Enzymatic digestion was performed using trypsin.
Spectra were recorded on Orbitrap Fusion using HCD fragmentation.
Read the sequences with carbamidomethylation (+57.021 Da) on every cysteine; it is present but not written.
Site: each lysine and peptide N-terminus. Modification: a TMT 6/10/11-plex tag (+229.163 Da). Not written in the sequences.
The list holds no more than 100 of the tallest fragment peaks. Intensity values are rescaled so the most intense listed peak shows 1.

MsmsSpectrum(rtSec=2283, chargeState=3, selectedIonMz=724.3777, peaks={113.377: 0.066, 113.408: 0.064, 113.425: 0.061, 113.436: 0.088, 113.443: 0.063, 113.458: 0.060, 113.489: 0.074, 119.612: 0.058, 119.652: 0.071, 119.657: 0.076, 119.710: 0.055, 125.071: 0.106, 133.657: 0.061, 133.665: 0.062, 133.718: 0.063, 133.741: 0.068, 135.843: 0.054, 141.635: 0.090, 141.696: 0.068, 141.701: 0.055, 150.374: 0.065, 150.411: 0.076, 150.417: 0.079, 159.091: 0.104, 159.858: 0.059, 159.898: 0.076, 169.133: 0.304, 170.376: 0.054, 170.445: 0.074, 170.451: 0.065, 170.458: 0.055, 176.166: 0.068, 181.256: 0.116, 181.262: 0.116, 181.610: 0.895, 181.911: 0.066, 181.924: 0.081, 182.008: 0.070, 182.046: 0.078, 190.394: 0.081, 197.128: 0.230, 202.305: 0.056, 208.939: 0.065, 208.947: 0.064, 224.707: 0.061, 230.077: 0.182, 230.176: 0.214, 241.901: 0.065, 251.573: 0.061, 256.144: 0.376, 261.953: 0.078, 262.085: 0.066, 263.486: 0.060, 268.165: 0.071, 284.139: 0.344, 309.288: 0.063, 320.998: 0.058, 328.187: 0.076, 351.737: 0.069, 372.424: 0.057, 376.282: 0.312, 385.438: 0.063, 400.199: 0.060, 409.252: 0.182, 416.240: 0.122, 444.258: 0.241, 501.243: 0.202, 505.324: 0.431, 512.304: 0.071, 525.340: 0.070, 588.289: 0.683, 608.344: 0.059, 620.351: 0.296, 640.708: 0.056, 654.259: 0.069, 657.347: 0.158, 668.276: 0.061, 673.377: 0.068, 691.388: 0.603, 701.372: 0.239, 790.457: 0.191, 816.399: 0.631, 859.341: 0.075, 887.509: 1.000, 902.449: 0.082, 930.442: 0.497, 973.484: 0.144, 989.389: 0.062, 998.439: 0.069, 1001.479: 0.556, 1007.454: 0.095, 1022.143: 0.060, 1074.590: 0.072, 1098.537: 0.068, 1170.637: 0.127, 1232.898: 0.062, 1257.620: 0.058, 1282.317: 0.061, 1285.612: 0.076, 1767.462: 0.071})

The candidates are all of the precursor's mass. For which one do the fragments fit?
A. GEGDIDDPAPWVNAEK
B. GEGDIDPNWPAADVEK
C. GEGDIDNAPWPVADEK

Select C (GEGDIDNAPWPVADEK).

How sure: 0.99
Peak annotations:
376.282 → y1
505.324 → y2
620.351 → y3
691.388 → y4
790.457 → y5
887.509 → y6
444.258 → y6(2+)
1170.637 → y8
416.240 → b2
588.289 → b4
701.372 → b5
816.399 → b6
930.442 → b7
1001.479 → b8
1098.537 → b9
673.377 → y4-18
902.449 → a7
973.484 → a8
169.133 → PV-28 internal
197.128 → PV internal
230.077 → DN internal
256.144 → PW-28 internal
284.139 → PW internal
159.091 → imm W